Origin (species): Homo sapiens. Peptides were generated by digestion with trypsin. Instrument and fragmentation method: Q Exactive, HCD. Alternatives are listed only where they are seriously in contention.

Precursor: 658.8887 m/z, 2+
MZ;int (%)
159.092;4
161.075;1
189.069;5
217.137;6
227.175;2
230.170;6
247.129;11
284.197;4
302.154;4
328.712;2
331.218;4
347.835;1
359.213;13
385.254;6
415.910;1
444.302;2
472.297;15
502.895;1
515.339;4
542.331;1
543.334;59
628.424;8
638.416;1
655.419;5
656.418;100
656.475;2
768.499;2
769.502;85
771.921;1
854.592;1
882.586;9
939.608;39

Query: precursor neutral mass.
That works out to 1315.763 Da: (m/z − 1.00728) × 2.

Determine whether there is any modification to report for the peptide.
Yes, it has a TMT 6/10/11-plex tag on the N-terminus.

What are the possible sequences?
1. [TMT6plex]-ELAILLGMLD [confident, 99%]

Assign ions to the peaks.
247.129 [y2] | 359.213 [b1] | 472.297 [b2] | 543.334 [b3] | 656.418 [b4] | 769.502 [b5] | 882.586 [b6] | 939.608 [b7] | 331.218 [a1] | 444.302 [a2] | 515.339 [a3] | 628.424 [a4] | 854.592 [a6] | 161.075 [GM-CO internal] | 189.069 [GM internal] | 227.175 [IL internal] | 284.197 [LLG internal] | 302.154 [LGM internal] | 230.170 [whole tag]

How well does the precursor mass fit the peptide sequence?
The calculated m/z comes out at 658.8885, for an error of +0.3 ppm.

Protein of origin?
Peroxiredoxin-6 (PRDX6, P30041), residues 109 to 118.